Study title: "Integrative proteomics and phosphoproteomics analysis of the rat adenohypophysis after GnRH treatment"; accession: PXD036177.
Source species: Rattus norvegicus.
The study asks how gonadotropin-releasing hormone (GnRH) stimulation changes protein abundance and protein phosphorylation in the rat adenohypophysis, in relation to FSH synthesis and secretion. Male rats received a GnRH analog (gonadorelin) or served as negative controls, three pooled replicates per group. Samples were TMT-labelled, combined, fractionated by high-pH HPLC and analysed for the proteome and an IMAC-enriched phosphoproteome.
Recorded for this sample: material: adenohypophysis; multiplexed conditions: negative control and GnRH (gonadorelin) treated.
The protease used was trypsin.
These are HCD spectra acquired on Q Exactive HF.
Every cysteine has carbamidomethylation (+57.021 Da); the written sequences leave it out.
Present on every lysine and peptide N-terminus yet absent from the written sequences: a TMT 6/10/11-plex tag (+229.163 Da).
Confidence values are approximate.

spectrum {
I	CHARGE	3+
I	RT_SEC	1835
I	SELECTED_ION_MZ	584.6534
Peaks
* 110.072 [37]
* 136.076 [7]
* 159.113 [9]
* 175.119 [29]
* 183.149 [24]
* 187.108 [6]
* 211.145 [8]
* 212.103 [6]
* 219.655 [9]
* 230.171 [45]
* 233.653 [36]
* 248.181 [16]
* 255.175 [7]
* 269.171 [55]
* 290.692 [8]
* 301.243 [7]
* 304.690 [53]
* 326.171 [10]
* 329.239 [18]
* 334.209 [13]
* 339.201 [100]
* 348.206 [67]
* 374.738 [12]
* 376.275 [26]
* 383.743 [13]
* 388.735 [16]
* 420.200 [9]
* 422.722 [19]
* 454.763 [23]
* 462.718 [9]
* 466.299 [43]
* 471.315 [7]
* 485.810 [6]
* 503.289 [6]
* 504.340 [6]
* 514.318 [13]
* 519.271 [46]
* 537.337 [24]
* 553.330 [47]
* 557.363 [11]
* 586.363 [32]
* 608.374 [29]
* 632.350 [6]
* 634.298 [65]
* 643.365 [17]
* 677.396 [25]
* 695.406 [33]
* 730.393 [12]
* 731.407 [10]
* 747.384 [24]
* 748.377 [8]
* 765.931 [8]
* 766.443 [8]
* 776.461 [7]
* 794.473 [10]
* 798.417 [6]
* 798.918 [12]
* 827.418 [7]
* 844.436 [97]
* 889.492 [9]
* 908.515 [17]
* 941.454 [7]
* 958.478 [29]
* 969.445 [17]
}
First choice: VHAASVNPIDVNMR (99%)
Calculated monoisotopic mass: 1750.9351 Da | Precursor error: +1.8 ppm | Taxon: Rattus norvegicus | Precursor neutral mass: 1750.938 Da
Marked peaks: imm(H) = 110.072 | int. SV-28 = 159.113 | y1 = 175.119 | int. PI-28 = 183.149 | int. SV = 187.108 | int. PI = 211.145 | int. NP = 212.103 | cleaved tag = 230.171 | b2^2 = 233.653 | b3^2 = 269.171 | a1 = 301.243 | b4^2 = 304.690 | int. PID = 326.171 | b1 = 329.239 | b5-18^2 = 339.201 | b5^2 = 348.206 | b6-18^2 = 388.735 | y3 = 420.200 | y7^2 = 422.722 | b7^2 = 454.763 | b2 = 466.299 | b8^2 = 503.289 | y4 = 519.271 | b3 = 537.337 | b4 = 608.374 | y5 = 634.298 | b5-18 = 677.396 | b5 = 695.406 | y6 = 747.384 | b6-18 = 776.461 | b6 = 794.473 | y7 = 844.436 | b7 = 908.515 | y8-17 = 941.454 | y8 = 958.478